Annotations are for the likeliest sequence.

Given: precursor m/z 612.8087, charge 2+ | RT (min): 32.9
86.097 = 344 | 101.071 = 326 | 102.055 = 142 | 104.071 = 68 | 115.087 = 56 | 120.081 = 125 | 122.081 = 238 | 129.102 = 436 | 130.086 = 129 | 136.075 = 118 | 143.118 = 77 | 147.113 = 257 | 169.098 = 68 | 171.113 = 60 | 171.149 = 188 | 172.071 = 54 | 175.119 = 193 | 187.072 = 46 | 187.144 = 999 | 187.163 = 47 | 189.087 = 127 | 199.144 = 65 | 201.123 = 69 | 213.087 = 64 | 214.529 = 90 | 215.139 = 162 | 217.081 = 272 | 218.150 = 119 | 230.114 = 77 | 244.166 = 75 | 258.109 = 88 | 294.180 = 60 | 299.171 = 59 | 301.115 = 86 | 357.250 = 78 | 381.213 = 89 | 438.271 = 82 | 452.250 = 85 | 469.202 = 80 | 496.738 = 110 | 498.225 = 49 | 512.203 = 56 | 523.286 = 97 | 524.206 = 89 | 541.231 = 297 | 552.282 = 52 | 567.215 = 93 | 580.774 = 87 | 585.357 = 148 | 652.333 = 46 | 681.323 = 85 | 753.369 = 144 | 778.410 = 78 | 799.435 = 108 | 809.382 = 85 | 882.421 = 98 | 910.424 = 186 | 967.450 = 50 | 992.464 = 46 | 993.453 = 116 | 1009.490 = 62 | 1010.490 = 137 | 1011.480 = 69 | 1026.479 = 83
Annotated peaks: 147.113 -> y1+ +K, 218.150 -> y2+ +A, 381.213 -> y3+ +Y, 452.250 -> y4+ +A, 523.286 -> y5+ +A, 652.333 -> y6+ +E, 882.421 -> y8+ +ET, 215.139 -> b2+ +TI, 129.102 -> y1-H2O+, 130.086 -> y1-NH3+, 201.123 -> y2-NH3+, 992.464 -> y9-H2O+, 993.453 -> y9-NH3+, 496.738 -> y9-H2O++, 187.144 -> a2+, 86.097 -> imm(L/I), 101.071 -> imm(Q), 102.055 -> imm(E), 136.075 -> imm(Y)
Best hit: TIQETEAAYAK
Confidence: 99%
Precursor error: -0.4 ppm; Share of listed intensity explained: 46%; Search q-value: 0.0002; Protein match: Deflagellation inducible protein (PANT1444_LOCUS4791, A0A7S0HB52); Residues: 74-84; Measured neutral mass: 1223.603 Da

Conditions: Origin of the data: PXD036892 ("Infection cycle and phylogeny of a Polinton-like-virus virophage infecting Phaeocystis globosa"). The protease here was trypsin. For these spectra the fragmentation method was HCD.